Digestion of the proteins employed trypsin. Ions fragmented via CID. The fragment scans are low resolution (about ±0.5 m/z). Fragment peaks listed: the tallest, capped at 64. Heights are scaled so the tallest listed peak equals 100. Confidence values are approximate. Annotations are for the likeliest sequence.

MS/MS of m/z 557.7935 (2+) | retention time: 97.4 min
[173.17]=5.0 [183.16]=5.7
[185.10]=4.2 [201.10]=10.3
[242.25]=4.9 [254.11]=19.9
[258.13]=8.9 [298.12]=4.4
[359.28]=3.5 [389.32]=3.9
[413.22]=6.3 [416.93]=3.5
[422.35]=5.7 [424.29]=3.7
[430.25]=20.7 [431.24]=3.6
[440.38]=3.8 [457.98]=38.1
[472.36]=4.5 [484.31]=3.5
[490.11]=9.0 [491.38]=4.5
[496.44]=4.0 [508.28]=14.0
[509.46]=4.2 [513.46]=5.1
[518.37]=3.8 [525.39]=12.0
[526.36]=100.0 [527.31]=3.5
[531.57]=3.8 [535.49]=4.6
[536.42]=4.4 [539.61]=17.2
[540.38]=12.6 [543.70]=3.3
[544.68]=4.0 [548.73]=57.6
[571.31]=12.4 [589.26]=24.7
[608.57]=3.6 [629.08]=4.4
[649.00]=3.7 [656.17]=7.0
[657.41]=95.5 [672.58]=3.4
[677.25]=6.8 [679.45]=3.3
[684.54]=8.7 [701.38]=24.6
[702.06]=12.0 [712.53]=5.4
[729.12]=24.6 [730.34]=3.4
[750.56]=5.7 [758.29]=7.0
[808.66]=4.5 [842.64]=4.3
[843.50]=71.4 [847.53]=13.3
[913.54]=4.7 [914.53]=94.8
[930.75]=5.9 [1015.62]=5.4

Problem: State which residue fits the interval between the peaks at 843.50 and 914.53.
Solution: Delta = 71.03; match: alanine (A) (residue mass 71.04).

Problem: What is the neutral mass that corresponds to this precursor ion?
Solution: 1113.572 Da, i.e. (m/z − 1.00728) × 2.

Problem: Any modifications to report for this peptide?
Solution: Yes, specifically a heavy SILAC label on R9.

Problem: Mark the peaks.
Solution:
m/z 185.10: y1 +R[+10.0083]
m/z 526.36: y4 +PLM
m/z 657.41: y5 +M
m/z 843.50: y6 +W
m/z 422.35: y6++
m/z 914.53: y7 +A
m/z 457.98: y7++
m/z 1015.62: y8 +T
m/z 508.28: y8++
m/z 201.10: b2 +VT
m/z 589.26: b5 +AWM
m/z 298.12: y2-H2O
m/z 183.16: b2-H2O
m/z 254.11: b3-H2O
m/z 571.31: b5-H2O
m/z 173.17: a2
m/z 430.25: a4
m/z 548.73: parent-H2O++
m/z 527.31: y4 M+1

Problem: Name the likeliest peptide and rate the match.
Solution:
* VTAWMPLMR[+10.0083] (prob. 0.99)

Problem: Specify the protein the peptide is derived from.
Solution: Aldo/keto reductase family protein (NWMN_0672, A0A0H3K7I4), residues 184 to 192.